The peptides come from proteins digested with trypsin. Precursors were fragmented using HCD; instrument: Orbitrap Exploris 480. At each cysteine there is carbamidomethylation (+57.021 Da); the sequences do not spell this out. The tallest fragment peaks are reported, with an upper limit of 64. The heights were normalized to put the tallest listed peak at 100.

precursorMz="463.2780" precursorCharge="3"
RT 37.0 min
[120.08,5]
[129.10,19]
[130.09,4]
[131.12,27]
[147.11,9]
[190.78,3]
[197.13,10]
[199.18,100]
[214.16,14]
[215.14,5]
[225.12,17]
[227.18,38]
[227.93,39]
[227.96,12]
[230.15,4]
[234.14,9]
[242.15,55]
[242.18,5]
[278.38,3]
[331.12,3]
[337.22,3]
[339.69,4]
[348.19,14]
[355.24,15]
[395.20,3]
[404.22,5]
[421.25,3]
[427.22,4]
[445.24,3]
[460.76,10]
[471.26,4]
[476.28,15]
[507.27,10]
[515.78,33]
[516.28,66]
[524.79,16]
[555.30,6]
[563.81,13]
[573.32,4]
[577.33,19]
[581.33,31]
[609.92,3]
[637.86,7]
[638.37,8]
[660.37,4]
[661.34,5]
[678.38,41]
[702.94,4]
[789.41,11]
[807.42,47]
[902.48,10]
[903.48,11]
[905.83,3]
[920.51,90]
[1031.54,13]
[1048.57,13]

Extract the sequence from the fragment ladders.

For precursor m/z 463.2780 and charge 3+: neutral mass 1386.812 Da.

y series, reading in from the C-terminus, initial value water plus a proton (19.018):
y1 147.11: +128.09 = K
y2 234.14: +87.03 = S
y3 348.19: +114.05 = N
y4 476.28: +128.09 = K
y5 577.33: +101.05 = T
y6 678.38: +101.05 = T
y7 807.42: +129.04 = E
y8 920.51: +113.09 = L/I
y9 1048.57: +128.06 = Q
What is left from the last y ion to MH+: 339.25 = an unassigned stretch

Combined: [339.25]QLETTKNSK. These steps give only the mass of each gap. Any L could be I.

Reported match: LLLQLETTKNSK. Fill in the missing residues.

The gap of 339.25 is LLL, calculated 339.252.
Calculated mass 1386.808 Da; observed 1386.812 Da.

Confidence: 99%
Peak labels: a2+ = 199.18 | y8+ = 920.51 | y9-NH3++ = 516.28 | internal LQ = 242.15 | y7+ = 807.42 | y6+ = 678.38 | b2+ = 227.18 | y9-H2O++ = 515.78 | y10++ = 581.33 | y5+ = 577.33 | y1-H2O+ = 129.10 | y9++ = 524.79 | y4+ = 476.28 | internal LLQ = 355.24 | y3+ = 348.19 | internal LQ-CO = 214.16 | y9+ = 1048.57 | y9-NH3+ = 1031.54 | y7-H2O+ = 789.41 | y8-NH3+ = 903.48 | y8-H2O+ = 902.48 | y8++ = 460.76 | y2+ = 234.14 | y1+ = 147.11 | y7++ = 404.22 | y6-NH3+ = 661.34 | y6++ = 339.69 | y6-H2O+ = 660.37 | internal TK = 230.15 | y1-NH3+ = 130.09 | internal TTKN = 445.24 | y7-H2O++ = 395.20